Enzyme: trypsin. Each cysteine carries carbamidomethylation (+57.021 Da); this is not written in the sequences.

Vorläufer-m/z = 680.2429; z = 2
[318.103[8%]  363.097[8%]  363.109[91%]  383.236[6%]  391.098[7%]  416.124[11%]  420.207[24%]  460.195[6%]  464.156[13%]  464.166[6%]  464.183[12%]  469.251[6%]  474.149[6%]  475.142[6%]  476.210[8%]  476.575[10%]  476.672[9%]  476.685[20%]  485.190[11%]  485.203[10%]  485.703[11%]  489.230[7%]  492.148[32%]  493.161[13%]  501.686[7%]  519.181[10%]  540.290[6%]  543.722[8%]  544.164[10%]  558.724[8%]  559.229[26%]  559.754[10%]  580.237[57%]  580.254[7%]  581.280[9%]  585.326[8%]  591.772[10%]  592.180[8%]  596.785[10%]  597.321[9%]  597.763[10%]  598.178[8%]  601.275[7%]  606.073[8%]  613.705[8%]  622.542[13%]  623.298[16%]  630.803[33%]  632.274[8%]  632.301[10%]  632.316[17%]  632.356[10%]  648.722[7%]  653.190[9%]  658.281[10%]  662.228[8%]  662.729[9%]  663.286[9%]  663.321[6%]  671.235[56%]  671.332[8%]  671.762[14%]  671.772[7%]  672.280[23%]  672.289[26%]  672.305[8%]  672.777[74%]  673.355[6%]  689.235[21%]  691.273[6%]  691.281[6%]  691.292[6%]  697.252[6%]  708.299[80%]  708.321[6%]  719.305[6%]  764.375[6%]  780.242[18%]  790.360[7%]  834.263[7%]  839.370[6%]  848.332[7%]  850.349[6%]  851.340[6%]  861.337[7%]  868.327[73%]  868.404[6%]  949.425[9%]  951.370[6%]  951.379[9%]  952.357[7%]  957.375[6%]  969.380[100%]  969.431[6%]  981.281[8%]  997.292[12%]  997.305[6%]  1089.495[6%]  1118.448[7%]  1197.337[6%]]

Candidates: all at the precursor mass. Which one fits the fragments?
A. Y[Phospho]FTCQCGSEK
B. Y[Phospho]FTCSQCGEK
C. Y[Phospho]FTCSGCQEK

The answer is A. Ion types: b and y; matched: 11 for A, 7 for B and 7 for C.

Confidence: high, 99%
Peak identities: y4 (420.207); y5 (580.237); y6 (708.299); y7 (868.327); y8 (969.380); y8 2+ (485.190); y9 2+ (558.724); b2 (391.098); b3 (492.148); b5 (780.242); b7 (997.292); y6-NH3 (691.273); y8-H2O (951.370); y8-NH3 (952.357); y8-NH3 2+ (476.685); a2 (363.109); a3 (464.156); precursor-H2O 2+ (671.235)